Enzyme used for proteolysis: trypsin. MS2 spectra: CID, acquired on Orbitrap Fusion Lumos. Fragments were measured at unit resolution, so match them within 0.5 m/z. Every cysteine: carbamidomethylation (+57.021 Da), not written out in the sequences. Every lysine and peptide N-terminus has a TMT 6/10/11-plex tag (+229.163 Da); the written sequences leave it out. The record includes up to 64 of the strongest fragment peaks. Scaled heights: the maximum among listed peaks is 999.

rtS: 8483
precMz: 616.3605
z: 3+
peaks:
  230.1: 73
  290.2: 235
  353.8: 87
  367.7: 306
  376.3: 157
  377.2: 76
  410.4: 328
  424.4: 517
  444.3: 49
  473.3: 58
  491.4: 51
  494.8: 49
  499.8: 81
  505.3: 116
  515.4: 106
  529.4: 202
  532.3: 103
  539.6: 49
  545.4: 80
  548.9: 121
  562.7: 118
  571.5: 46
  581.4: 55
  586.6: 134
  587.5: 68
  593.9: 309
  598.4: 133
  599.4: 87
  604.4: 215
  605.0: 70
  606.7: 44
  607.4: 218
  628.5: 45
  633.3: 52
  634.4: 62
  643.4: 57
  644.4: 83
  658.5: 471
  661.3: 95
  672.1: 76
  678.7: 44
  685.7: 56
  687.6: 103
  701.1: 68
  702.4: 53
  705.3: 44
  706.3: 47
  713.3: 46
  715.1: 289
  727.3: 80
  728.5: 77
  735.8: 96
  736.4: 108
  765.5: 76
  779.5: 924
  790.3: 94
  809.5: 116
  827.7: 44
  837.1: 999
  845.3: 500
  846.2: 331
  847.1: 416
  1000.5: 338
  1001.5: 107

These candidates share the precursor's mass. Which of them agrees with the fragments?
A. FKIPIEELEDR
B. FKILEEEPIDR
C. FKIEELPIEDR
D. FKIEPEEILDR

Selected: A, FKIPIEELEDR.

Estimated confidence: 99%
Peak annotations:
290.2,y2
367.7,b2^2
424.4,b3^2
529.4,b5^2
532.3,y4
593.9,b6^2
658.5,b7^2
661.3,y5
715.1,b8^2
735.8,y10^2
779.5,b9^2
790.3,y6
837.1,b10^2
1000.5,y8
1001.5,y8 iso1